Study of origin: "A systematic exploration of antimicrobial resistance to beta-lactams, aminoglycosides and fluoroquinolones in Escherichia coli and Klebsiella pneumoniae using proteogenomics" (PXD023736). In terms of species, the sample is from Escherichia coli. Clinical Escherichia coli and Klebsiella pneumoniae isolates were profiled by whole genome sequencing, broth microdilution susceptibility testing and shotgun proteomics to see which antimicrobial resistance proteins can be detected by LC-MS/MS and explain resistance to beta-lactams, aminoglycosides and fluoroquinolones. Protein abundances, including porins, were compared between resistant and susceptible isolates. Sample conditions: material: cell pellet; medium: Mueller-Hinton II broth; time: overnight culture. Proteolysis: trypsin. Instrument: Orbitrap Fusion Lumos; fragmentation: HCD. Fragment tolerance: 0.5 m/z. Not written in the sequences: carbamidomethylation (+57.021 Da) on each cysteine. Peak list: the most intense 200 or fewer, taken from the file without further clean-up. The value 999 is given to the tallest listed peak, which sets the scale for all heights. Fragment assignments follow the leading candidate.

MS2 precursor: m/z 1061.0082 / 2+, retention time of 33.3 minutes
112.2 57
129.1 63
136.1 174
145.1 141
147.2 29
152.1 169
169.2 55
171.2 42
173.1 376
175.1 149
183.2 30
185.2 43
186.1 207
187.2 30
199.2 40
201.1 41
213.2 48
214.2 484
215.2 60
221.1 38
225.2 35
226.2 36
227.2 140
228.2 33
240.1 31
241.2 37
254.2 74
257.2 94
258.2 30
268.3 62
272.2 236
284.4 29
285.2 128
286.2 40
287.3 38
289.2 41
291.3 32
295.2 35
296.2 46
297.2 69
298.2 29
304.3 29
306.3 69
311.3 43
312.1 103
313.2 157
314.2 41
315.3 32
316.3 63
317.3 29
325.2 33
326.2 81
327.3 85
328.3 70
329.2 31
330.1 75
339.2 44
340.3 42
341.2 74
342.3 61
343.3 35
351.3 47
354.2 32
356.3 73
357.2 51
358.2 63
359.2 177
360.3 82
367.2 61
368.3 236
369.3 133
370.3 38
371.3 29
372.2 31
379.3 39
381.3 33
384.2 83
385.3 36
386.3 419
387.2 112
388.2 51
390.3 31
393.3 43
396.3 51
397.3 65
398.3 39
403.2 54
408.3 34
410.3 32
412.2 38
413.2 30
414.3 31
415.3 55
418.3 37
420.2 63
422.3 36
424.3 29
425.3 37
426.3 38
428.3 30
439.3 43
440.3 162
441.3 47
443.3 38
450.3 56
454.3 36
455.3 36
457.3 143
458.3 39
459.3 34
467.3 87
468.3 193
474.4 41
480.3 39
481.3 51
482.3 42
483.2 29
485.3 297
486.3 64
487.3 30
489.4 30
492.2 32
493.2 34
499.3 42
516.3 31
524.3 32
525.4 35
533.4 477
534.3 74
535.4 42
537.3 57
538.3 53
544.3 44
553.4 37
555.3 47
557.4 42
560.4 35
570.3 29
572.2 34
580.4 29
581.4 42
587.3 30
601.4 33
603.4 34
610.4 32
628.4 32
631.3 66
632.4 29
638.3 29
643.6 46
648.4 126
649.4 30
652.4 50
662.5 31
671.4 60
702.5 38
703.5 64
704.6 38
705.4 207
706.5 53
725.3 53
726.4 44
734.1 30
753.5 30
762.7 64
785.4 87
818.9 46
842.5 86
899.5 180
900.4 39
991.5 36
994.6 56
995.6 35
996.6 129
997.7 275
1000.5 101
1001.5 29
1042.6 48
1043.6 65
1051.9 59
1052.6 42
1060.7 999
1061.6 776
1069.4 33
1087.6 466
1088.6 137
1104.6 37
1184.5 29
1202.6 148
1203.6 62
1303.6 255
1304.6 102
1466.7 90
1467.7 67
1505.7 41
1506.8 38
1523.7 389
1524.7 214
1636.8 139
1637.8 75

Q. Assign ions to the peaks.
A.
136.1 imm Y
145.1 a2
173.1 b2
175.1 y1
254.2 b3-H2O
272.2 b3
289.2 y2-NH3
306.3 y2
358.2 a4
368.3 b4-H2O
386.3 b4
387.2 b4 13C
403.2 y3-NH3
420.2 y3
457.3 a5
467.3 b5-H2O
468.3 b5-NH3
485.3 b5
486.3 b5 13C
516.3 y4-NH3
533.4 y4
534.3 y4 13C
544.3 y10^2
570.3 a6
580.4 b6-H2O
581.4 b6-NH3
631.3 y5-NH3
632.4 y5-NH3 13C
648.4 y5
649.4 y5 13C
652.4 y12^2
785.4 y6
842.5 y7
899.5 y8
900.4 y8 13C
1000.5 y9
1001.5 y9 13C
1087.6 y10
1088.6 y10 13C
1104.6 b11-NH3
1184.5 y11-H2O
1202.6 y11
1203.6 y11 13C
1303.6 y12
1304.6 y12 13C
1466.7 y13
1467.7 y13 13C
1505.7 y14-H2O
1523.7 y14
1524.7 y14 13C
1636.8 y15
1637.8 y15 13C

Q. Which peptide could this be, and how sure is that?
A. TAVNVIGYTDSTGGHDLNMR - 99%

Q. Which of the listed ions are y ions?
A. y1, y2, y3, y4, y5, y6, y7, y8, y9, y10, y11, y12, y13, y14 and y15.

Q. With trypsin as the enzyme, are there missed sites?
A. Zero.